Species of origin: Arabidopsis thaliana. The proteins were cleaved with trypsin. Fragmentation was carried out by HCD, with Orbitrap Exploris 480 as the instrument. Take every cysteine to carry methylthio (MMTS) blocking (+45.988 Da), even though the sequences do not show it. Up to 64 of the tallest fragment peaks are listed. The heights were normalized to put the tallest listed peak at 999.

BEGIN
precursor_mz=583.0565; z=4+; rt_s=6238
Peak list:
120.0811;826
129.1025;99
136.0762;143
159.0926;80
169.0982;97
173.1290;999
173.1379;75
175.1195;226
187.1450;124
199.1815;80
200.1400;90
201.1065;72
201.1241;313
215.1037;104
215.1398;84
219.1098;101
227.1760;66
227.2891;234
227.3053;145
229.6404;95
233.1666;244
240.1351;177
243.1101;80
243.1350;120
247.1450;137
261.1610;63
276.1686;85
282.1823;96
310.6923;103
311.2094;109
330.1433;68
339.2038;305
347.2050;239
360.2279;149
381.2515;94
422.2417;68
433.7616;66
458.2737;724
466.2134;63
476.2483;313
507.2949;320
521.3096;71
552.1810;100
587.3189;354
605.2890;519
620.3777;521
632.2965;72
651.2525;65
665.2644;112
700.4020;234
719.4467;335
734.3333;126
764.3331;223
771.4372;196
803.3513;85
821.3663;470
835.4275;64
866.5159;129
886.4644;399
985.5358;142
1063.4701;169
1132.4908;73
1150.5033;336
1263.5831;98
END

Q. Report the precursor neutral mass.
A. The value is 2328.197 Da, the product of (m/z − 1.00728) and 4.

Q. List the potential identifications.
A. TVPAAVPAIVFLSGGQSEEEATR (99%)

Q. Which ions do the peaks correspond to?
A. a2 at 173.13; immonium F at 120.08; y5 at 605.29; y7 at 821.37; y11 at 1150.50; internal PAAVPA at 507.29; y4 at 476.25; b2 at 201.12; internal VPAA at 339.20; internal FL-CO at 233.17; y3 at 347.21; y1 at 175.12; internal PAA at 240.14; y10 at 1063.47; internal IVF at 360.23; internal VF at 247.15; y6 at 734.33; y12 at 1263.58; internal PA at 169.10; internal PAI at 282.18; internal VPAI at 381.25; y7-H2O at 803.35; y2 at 276.17; internal GGQ at 243.11; y11-H2O at 1132.49; y12²⁺ at 632.30; b6-H2O at 521.31; b5-H2O at 422.24; internal SGGQ at 330.14; y8-H2O²⁺ at 466.21; internal FL at 261.16

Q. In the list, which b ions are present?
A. b2.

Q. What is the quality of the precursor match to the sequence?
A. The deviation from the calculated m/z of 583.0563 is +0.3 ppm.

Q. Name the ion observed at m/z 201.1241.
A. You are looking at b2 at m/z 201.1241, which corresponds to the first 2 residues (TV), charge 1+.

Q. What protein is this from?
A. Fructose-bisphosphate aldolase 6, cytosolic (FBA6, Q9SJQ9), residues 254 to 276 (other genes whose proteins hold it: 3).